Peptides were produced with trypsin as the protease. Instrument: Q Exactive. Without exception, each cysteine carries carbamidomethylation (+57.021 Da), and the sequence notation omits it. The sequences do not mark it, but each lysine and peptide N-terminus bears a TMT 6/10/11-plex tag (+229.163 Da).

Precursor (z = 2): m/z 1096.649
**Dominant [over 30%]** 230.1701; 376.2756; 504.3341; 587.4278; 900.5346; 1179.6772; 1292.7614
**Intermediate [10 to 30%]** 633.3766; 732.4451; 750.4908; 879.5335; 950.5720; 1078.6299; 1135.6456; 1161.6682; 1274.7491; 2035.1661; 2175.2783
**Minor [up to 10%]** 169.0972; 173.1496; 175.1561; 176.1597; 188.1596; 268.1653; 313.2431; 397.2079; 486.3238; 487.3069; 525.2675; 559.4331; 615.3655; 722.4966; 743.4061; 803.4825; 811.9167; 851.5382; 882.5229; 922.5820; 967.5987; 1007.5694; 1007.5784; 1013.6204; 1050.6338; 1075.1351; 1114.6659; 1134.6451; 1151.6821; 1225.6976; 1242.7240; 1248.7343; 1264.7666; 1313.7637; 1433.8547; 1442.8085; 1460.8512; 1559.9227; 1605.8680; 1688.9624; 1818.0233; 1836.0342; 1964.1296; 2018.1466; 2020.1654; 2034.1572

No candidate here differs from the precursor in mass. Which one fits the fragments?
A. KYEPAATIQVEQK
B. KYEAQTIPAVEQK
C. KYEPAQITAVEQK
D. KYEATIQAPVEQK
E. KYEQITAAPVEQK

B. Looking at matched b and y ions, we get 14 for A, 22 for B, 14 for C, 17 for D and 16 for E.

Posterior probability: 0.99
Interpreted peaks: y6 (900.5346) | intact tag (230.1701) | b7 (1292.7614) | b6 (1179.6772) | b1 (587.4278) | y2 (504.3341) | y1 (376.2756) | y3 (633.3766) | b5 (1078.6299) | b3 (879.5335) | b4 (950.5720) | b7-H2O (1274.7491) | y4 (732.4451) | b2 (750.4908) | b6-H2O (1161.6682) | a1 (559.4331) | a7 (1264.7666) | a3 (851.5382) | b9 (1460.8512) | y8 (1114.6659) | y7 (1013.6204) | a6 (1151.6821) | y10 (1313.7637) | y12 (1605.8680) | y2-NH3 (487.3069) | b10 (1559.9227) | a5 (1050.6338) | a2 (722.4966) | y9 (1242.7240) | b11 (1688.9624) | int. PA (169.0972) | y5 (803.4825) | y3-H2O (615.3655) | y6-H2O (882.5229) | int. PAV (268.1653) | a4 (922.5820) | y11 (1442.8085) | y2-H2O (486.3238) | int. PAVEQ (525.2675) | y9-NH3 (1225.6976) | int. PAVE (397.2079)